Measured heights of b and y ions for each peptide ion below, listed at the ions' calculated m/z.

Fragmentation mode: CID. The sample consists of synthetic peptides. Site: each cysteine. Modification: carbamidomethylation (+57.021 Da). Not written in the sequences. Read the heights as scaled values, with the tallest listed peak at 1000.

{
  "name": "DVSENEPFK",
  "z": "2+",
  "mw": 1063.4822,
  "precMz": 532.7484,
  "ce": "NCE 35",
  "ions": [[215.103, 210, "b2"], [302.135, 30, "b3"], [391.234, 90, "y3"], [425.701, 110, "y7 2+"], [431.177, 20, "b4"], [475.235, 30, "y8 2+"], [520.277, 30, "y4"], [634.320, 60, "y5"], [674.263, 50, "b6"], [763.362, 60, "y6"], [850.394, 1000, "y7"], [918.384, 30, "b8"]]
}

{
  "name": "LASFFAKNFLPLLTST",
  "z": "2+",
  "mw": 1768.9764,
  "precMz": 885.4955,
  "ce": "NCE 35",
  "ions": [[272.160, 10, "b3"], [308.145, 10, "y3"], [421.229, 20, "y4"], [566.297, 10, "b5"], [570.316, 10, "b10 2+"], [618.842, 50, "b11 2+"], [631.366, 810, "y6"], [637.334, 20, "b6"], [675.384, 150, "b12 2+"], [676.385, 30, "y12 2+"], [731.926, 240, "b13 2+"], [744.450, 110, "y7"], [765.429, 40, "b7"], [782.450, 310, "b14 2+"], [825.966, 100, "b15 2+"], [1005.562, 20, "y9"], [1026.541, 110, "b9"], [1133.656, 20, "y10"], [1139.625, 1000, "b10"], [1204.694, 20, "y11"], [1349.762, 70, "b12"], [1351.762, 40, "y12"], [1462.846, 60, "b13"]]
}

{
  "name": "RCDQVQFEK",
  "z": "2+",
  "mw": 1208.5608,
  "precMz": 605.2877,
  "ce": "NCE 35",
  "ions": [[276.155, 140, "y2"], [280.616, 10, "b4 2+"], [317.139, 50, "b2"], [330.150, 50, "b5 2+"], [394.179, 40, "b6 2+"], [423.224, 370, "y3"], [432.166, 620, "b3"], [467.714, 110, "b7 2+"], [532.235, 30, "b8 2+"], [551.282, 150, "y4"], [560.225, 360, "b4"], [650.351, 60, "y5"], [659.293, 440, "b5"], [778.409, 350, "y6"], [787.352, 1000, "b6"], [893.436, 40, "y7"], [934.420, 540, "b7"], [1053.467, 50, "y8"], [1063.463, 690, "b8"]]
}

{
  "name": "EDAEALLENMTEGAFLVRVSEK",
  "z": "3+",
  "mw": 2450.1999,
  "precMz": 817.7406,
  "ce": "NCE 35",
  "ions": [[316.114, 10, "b3"], [445.157, 10, "b4"], [516.194, 20, "b5"], [553.322, 20, "y10 2+"], [618.357, 20, "y5"], [629.278, 50, "b6"], [668.367, 40, "y12 2+"], [733.887, 30, "y13 2+"], [742.362, 70, "b7"], [790.909, 160, "y14 2+"], [855.430, 680, "y15 2+"], [871.404, 20, "b8"], [911.972, 1000, "y16 2+"], [968.514, 560, "y17 2+"], [995.483, 20, "b18 2+"], [1004.033, 430, "y18 2+"], [1068.554, 100, "y19 2+"], [1104.073, 110, "y20 2+"], [1105.636, 100, "y10"], [1161.586, 20, "y21 2+"]]
}